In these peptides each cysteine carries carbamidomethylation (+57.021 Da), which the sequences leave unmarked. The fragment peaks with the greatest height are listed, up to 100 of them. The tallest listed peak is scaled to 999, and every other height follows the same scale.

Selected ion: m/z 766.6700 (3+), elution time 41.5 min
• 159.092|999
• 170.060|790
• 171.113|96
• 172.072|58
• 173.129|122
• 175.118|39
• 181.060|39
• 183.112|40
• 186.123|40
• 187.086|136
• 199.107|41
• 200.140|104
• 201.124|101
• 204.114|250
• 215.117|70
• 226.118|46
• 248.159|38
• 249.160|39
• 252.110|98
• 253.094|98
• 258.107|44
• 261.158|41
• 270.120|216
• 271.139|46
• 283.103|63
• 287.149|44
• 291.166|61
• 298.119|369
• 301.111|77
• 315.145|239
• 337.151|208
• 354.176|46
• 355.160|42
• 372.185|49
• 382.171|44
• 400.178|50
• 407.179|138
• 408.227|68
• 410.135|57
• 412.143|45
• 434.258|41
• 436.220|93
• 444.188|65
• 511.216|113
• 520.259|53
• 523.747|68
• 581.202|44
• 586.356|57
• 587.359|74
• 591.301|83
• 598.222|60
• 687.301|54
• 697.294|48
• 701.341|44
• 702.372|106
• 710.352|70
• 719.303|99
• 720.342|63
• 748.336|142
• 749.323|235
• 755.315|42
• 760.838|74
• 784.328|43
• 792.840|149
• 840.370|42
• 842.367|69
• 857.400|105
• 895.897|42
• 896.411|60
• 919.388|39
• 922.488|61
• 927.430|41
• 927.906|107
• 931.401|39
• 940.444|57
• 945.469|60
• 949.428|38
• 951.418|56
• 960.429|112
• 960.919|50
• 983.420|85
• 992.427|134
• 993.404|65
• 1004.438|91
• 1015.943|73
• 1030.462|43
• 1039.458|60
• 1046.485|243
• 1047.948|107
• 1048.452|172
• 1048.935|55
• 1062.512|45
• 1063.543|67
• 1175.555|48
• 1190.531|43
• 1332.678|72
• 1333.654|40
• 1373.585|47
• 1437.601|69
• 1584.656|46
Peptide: WQEGNVFSCSVM(ox)HEALHNH
P(correct): 90%
Modifications: oxidation on M12; Matched intensity: 45%; Protein: Immunoglobulin heavy constant gamma 4 (IGHG4, P01861)
Ion assignments: 270.120 y2; 407.179 y3; 520.259 y4; 591.301 y5; 720.342 y6; 857.400 y7; 1004.438 y8; 1190.531 y10; 1437.601 y12; 719.303 y12++; 1584.656 y13; 792.840 y13++; 842.367 y14++; 927.906 y16++; 992.427 y17++; 315.145 b2; 444.188 b3; 252.110 y2-H2O; 253.094 y2-NH3; 840.370 y7-NH3; 940.444 y8-CH4SO; 687.301 y12-CH4SO++; 760.838 y13-CH4SO++; 784.328 y13-NH3++; 919.388 y16-NH3++; 960.429 y17-CH4SO++; 983.420 y17-H2O++; 1047.948 y18-NH3++; 298.119 b2-NH3; 598.222 b5-NH3; 697.294 b6-NH3; 931.401 b8-NH3; 287.149 a2; 271.139 internal GNV; 159.092 imm(W); 1048.452 y18-NH3++ isotope

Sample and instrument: The sample was sourced from Homo sapiens. Serum IgG affinity-purified on desmoglein (Dsg1/Dsg3); bound and unbound fractions, heavy chains analysed, digested and run by LC-MS/MS on a Q Exactive Plus. The sample: material: serum antibodies; extract: desmoglein affinity-purified (bound) fraction; method: LC-MS/MS, Q Exactive Plus. Ions fragmented via HCD.